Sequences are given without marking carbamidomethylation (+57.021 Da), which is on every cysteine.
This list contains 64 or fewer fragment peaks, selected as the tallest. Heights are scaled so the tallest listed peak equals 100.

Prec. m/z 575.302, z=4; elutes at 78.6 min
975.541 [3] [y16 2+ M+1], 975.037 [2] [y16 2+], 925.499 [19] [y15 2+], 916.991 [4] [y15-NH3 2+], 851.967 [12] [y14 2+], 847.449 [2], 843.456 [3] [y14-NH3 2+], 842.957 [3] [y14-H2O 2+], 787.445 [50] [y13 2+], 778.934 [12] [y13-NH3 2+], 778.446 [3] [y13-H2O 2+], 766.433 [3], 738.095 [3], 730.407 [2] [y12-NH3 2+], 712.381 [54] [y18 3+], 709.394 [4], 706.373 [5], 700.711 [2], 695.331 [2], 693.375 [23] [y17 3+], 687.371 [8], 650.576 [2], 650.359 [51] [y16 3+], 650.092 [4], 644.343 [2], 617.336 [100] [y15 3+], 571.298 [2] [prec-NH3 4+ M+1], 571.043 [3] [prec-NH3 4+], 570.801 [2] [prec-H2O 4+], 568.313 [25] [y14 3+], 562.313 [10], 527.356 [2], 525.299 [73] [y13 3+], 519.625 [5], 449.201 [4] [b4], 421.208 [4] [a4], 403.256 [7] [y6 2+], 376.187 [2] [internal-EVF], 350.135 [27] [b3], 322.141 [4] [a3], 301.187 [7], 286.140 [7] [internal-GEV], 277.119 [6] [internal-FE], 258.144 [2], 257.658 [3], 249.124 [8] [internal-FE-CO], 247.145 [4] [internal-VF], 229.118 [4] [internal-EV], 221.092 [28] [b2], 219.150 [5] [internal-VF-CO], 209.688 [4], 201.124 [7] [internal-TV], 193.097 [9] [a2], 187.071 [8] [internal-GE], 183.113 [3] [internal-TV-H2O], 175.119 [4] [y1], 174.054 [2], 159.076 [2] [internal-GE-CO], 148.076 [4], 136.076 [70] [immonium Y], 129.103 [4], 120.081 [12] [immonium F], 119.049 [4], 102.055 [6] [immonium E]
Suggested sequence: YGEVFEPTVERGELVVRYR
Estimated confidence: 90%
Formula: C104H160N28O31; Intensity explained: 89%; From protein: Tyrosine-protein kinase receptor UFO (AXL, P30530); Neutral mass: 2297.179 Da; Order not shown by the fragments: P7-E13, L14-Y18

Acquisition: The sample is from Homo sapiens. Sample details: material: cultured breast cancer cells. enzyme=trypsin. The technique used to fragment the peptides was HCD.